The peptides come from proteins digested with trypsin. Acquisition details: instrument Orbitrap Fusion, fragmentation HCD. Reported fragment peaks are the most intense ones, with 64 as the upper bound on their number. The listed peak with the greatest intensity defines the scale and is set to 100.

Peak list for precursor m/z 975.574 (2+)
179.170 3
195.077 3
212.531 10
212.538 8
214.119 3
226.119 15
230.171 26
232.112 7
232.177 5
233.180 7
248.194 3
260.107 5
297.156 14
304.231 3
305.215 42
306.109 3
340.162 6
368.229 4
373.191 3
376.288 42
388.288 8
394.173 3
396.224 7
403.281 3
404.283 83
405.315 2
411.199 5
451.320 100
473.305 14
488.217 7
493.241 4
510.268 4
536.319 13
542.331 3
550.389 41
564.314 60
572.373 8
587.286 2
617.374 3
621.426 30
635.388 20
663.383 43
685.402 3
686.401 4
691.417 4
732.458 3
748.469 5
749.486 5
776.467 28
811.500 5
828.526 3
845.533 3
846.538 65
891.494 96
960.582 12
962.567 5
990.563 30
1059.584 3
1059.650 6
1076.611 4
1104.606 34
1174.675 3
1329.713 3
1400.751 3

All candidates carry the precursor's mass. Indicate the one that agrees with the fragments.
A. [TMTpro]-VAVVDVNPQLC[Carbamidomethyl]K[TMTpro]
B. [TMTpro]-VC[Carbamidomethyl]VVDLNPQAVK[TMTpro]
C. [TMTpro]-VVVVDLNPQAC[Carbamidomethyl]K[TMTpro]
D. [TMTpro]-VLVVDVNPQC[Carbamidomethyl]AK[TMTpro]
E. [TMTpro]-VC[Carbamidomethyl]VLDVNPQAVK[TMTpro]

Choice E ([TMTpro]-VC[Carbamidomethyl]VLDVNPQAVK[TMTpro]). b and y ions matched to peaks: 2 for A, 13 for B, 2 for C, 2 for D and 17 for E.

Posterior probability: 0.99
Peak annotations:
214.12: internal-VN
226.12: internal-PQ
232.11: internal-C[Carbamidomethyl]V-CO
260.11: internal-C[Carbamidomethyl]V
297.16: internal-PQA
305.22: cleaved tag
340.16: internal-NPQ
373.19: internal-C[Carbamidomethyl]VL
376.29: a1
396.22: internal-PQAV
404.28: b1
411.20: internal-NPQA
451.32: y1
488.22: internal-C[Carbamidomethyl]VLD
536.32: a2
550.39: y2
564.31: b2
621.43: y3
635.39: a3
663.38: b3
685.40: y10-NH3 2+
732.46: y4-NH3
748.47: a4
749.49: y4
776.47: b4
846.54: y5
891.49: b5
960.58: y6
962.57: a6
990.56: b6
1059.65: y7
1076.61: a7
1104.61: b7
1174.68: y8
1329.71: b9
1400.75: b10